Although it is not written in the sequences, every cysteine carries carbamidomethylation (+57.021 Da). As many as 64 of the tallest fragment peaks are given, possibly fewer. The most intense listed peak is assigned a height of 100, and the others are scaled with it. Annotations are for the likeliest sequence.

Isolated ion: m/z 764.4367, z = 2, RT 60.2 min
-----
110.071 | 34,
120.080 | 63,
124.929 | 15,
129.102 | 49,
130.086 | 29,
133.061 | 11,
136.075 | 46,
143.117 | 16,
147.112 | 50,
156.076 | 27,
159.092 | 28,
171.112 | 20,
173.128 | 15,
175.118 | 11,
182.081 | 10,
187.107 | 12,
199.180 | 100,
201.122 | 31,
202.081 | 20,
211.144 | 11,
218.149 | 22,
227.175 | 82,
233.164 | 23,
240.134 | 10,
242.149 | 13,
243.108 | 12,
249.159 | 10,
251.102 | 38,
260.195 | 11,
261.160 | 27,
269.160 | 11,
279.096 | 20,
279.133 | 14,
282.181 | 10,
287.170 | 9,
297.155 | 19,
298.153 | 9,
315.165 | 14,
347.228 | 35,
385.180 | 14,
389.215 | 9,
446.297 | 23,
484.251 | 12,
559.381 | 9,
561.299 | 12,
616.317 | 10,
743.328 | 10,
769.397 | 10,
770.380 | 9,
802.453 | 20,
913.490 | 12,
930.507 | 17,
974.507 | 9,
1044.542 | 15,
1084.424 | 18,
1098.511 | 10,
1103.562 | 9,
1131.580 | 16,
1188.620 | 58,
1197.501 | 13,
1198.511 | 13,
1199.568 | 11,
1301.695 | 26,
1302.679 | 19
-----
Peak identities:
mz,ion
147.112,y1 +K
260.195,y2 +L
347.228,y3 +S
446.297,y4 +V
559.381,y5 +I
802.453,y7 +NE
1131.580,y10 +SNQ
1188.620,y11 +G
1301.695,y12 +L
227.175,b2 +LL
129.102,y1-18
130.086,y1-17
913.490,y8-17
199.180,a2
Putative peptide: LLLGSNQNEIVSLK
Confidence: 90%
Modifications: none; Elemental formula: C67H118N18O22; Theoretical neutral mass: 1526.8668 Da; Explained intensity: 38%; Protein match: Adhesion G-protein coupled receptor G6 (ADGRG6, Q86SQ4); Residues: 291-304; Protein's organism: Homo sapiens; Neutral mass: 1526.859 Da

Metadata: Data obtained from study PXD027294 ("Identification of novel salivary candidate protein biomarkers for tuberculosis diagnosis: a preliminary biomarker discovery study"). Organism: Homo sapiens. Experimental condition: material: saliva. Proteolysis was carried out with trypsin. How were the spectra acquired? On Q Exactive, using HCD.